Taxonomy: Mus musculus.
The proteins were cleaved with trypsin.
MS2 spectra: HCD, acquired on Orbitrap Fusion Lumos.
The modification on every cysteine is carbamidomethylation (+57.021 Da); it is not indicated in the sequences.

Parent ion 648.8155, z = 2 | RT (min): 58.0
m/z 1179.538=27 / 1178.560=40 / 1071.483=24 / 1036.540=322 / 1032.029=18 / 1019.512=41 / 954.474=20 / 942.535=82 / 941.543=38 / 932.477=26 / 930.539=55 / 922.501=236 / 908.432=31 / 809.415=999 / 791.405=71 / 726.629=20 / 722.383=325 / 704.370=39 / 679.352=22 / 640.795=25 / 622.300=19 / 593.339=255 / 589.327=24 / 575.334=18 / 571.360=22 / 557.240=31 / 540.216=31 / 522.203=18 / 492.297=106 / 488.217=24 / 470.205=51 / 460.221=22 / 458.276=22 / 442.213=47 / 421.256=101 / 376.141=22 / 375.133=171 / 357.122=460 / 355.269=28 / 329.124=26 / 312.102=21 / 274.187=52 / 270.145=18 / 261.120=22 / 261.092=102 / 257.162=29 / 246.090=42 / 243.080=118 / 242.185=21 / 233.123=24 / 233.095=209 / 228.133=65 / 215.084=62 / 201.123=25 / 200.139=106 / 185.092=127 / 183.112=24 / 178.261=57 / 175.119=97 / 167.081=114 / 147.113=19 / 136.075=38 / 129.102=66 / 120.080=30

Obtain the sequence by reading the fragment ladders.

With m/z 648.8155 and charge 2+, the precursor has a neutral mass of 1295.616 Da.

From the C-terminus, the y series, with water plus one proton (19.018) as its origin:
y1 175.119: +156.101 = R
y2 274.187: +99.068 = V
y3 421.256: +147.069 = F
y4 492.297: +71.041 = A
y5 593.339: +101.042 = T
y6 722.383: +129.044 = E
y7 809.415: +87.032 = S
y8 922.501: +113.086 = L/I
y9 1036.540: +114.039 = N
Last y ion to MH+: 260.08 = a mass that would fit E + M

b series (read from the N-terminus; start 1.007, a proton):
b2 261.092: +260.085 = a mass that would fit E + M
b3 375.133: +114.041 = N
b4 488.217: +113.084 = L/I

Combined: (260.085 Da)NLSETAFVR. These steps give only the mass of each gap. L is written for L/I.

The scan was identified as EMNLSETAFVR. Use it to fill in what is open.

260.085 = EM (calculated 260.083)
Whole peptide: calculated 1295.618 Da, measured 1295.616.

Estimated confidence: secure
Identified fragments:
| m/z | ion |
|---|---|
| 120.080 | imm. F |
| 175.119 | y1 |
| 183.112 | int(LS-H2O) |
| 200.139 | int(NL-CO) |
| 201.123 | int(LS) |
| 228.133 | int(NL) |
| 233.095 | a2 |
| 243.080 | b2-H2O |
| 246.090 | int(MN) |
| 257.162 | y2-NH3 |
| 261.092 | b2 |
| 274.187 | y2 |
| 357.122 | b3-H2O |
| 375.133 | b3 |
| 421.256 | y3 |
| 460.221 | a4 |
| 470.205 | b4-H2O |
| 488.217 | b4 |
| 492.297 | y4 |
| 557.240 | b5-H2O |
| 575.334 | y5-H2O |
| 593.339 | y5 |
| 704.370 | y6-H2O |
| 722.383 | y6 |
| 791.405 | y7-H2O |
| 809.415 | y7 |
| 922.501 | y8 |
| 1019.512 | y9-NH3 |
| 1036.540 | y9 |